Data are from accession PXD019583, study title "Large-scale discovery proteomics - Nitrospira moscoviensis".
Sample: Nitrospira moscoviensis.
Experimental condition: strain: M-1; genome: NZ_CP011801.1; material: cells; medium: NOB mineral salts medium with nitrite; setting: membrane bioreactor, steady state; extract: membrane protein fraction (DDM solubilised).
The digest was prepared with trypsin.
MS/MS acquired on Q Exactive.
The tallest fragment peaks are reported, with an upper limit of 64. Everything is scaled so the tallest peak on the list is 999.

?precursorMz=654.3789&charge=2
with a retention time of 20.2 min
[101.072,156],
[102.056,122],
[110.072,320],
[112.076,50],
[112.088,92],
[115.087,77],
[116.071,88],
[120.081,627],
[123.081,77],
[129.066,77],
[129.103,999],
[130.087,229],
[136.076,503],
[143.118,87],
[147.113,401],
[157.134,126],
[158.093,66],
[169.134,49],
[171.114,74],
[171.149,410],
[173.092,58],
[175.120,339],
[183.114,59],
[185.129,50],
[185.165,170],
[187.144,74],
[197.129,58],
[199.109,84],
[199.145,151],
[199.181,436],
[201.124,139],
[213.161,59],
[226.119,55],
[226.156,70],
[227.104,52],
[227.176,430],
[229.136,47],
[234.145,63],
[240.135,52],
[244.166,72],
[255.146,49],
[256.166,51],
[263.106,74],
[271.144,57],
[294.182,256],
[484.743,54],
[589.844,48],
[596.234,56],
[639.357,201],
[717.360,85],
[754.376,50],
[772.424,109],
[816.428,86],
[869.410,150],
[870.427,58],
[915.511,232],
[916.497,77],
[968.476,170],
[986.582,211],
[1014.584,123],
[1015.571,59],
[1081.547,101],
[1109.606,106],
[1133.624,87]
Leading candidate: VVTFRPSQVFK
Confidence: 90%
Formula: C62H98N16O15 | Error: +2.7 ppm | Matched intensity: 41% | Taxon: Nitrospira moscoviensis | Order not shown by the fragments: T3-Q8
Explained peaks: 101.072 (immonium Q); 112.088 (immonium R-17); 120.081 (immonium F); 129.103 (y1-18); 130.087 (y1-17); 147.113 (y1); 171.149 (a2); 199.145 (b2); 294.182 (y2); 915.511 (b8); 986.582 (a9); 1014.584 (b9); 1109.606 (y9)